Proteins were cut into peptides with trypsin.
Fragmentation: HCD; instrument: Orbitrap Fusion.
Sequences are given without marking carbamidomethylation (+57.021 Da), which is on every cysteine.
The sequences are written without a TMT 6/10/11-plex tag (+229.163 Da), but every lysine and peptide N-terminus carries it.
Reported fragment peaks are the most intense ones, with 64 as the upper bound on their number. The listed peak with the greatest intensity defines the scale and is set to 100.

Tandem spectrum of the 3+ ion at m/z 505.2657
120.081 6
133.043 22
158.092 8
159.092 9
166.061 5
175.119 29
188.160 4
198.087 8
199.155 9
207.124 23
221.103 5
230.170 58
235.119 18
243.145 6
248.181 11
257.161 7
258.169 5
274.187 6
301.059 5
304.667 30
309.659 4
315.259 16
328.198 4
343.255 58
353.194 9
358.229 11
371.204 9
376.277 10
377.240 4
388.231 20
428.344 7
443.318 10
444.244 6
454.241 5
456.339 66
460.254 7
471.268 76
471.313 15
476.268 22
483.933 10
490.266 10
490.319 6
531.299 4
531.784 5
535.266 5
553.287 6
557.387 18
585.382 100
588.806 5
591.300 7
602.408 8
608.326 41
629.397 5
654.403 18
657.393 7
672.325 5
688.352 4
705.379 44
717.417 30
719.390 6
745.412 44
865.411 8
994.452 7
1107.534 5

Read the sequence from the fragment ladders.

For the precursor at m/z 505.2657 in charge state 3+, the neutral mass is 1512.775 Da.

Here is the y series, read from the C-terminus and starting from water plus a proton (19.018):
y1 175.119: +156.101 = R
y2 274.187: +99.068 = V
y3 388.231: +114.044 = N
y4 535.266: +147.035 = M(+15.99)
y5 672.325: +137.059 = H
Spacing between the final y ion and MH+: 841.46 = a gap that this step does not resolve

b-ion ladder, read starting at the N-terminus, from a single proton (1.007):
b1 343.255: +342.248 = L/I with the terminal +229.16
b2 456.339: +113.084 = L/I
b3 585.382: +129.043 = E
b4 745.412: +160.030 = C(+57.02)

The complement of y 672.325 lies 97.05 from b 745.412: P

This spectrum was matched to LLECPHM(ox)NVR, which has a computed mass of 1512.774 Da. These steps cannot tell L from I.

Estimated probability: 99%
Identified fragments: 175.12 is y1; 274.19 is y2; 388.23 is y3; 535.27 is y4; 672.33 is y5; 343.26 is b1; 456.34 is b2; 585.38 is b3; 745.41 is b4; 490.27 is b6++; 158.09 is y1-NH3; 257.16 is y2-NH3; 371.20 is y3-NH3; 471.27 is y4-CH4SO; 608.33 is y5-CH4SO; 705.38 is y6-CH4SO; 865.41 is y7-CH4SO; 994.45 is y8-CH4SO; 1107.53 is y9-CH4SO; 315.26 is a1; 428.34 is a2; 557.39 is a3; 717.42 is a4; 483.93 is p-CH4SO+++; 133.04 is Imm-C(cam); 230.17 is cleaved tag